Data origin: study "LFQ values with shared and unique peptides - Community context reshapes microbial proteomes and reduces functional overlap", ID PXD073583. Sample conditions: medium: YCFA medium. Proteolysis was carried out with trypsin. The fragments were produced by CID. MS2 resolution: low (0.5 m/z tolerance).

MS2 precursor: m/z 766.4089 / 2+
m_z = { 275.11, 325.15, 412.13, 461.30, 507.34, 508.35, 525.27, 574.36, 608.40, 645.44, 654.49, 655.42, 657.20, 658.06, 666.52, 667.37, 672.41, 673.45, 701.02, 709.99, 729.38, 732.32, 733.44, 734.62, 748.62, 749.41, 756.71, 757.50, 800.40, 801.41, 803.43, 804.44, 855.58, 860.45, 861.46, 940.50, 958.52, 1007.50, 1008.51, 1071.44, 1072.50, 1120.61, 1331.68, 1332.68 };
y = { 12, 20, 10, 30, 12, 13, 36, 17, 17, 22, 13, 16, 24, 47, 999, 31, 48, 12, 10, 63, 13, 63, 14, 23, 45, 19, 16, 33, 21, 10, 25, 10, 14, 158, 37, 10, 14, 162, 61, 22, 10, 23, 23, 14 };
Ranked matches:
1) ISPNLFGASALGEAGK: confident
Molecular formula: C68H110N18O22; Theoretical neutral mass: 1530.8042 Da; Explained intensity: 84%; Bond coverage: 10 of 15; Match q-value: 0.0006; From protein: Methionyl-tRNA synthetase (SAMN02745229_03017, A0A1M6AS48); Organism: Butyrivibrio fibrisolvens; Residues the ladder does not order: P3-N4, G12-K16
Annotated peaks:
| m/z | ion |
|---|---|
| 666.52 | y14(2+) |
| 1007.50 | y11 |
| 860.45 | y10 |
| 732.32 | y8 |
| 709.99 | y15(2+) |
| 1008.51 | y11 iso1 |
| 672.41 | b6 |
| 861.46 | y10 iso1 |
| 525.27 | b5 |
| 757.50 | precursor-H2O(2+) |
| 461.30 | y5 |
| 803.43 | y9 |
| 1331.68 | y14 |
| 1120.61 | y12 |
| 1071.44 | b11 |
| 645.44 | y7 |
| 800.40 | b8 |
| 574.36 | y6 |
| 1332.68 | y14 iso1 |
| 958.52 | b10 |
| 733.44 | y8 iso1 |
| 673.45 | b6 iso1 |
| 1072.50 | b11 iso1 |
| 940.50 | b10-H2O |
| 801.41 | b8 iso1 |
| 804.44 | y9 iso1 |